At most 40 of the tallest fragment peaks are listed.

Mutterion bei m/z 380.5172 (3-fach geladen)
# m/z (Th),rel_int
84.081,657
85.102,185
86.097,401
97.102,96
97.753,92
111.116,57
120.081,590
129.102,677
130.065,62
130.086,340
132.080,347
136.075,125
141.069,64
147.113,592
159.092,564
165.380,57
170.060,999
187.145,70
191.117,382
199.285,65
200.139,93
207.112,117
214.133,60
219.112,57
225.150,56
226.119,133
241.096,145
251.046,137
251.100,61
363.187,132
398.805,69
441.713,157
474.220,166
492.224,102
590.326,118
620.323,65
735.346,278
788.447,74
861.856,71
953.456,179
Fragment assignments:
147.11	y1
363.19	y3
492.22	y4
620.32	y5
735.35	y6
441.71	y7²⁺
953.46	y8
129.10	y1-H2O
130.09	y1-NH3
474.22	y4-H2O
84.08	imm(K-NH3)
120.08	imm(F)
159.09	imm(W)
Candidate sequences:
  WAFDKETDK (firm, 99%)
Explained intensity: 52% | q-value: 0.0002 | Protein match: Periplasmic chaperone PpiD (SAMN05444388_101527, A0A1M6QR55) | Position in protein: 523-531 | Precursor neutral mass: 1138.530 Da

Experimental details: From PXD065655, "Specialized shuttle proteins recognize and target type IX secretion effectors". This sample is of Flavobacterium johnsoniae origin. Sample conditions: strain: CJ1827 (streptomycin-resistant derivative of ATCC 17061); material: cell lysate; medium: Casitone Yeast Extract (CYE); extract: anti-GFP co-immunoprecipitation after DSSO cross-linking. The proteins were cleaved with trypsin. The instrument used was Q Exactive Plus. Charge deconvolution was applied to those fragments whose charge was readable.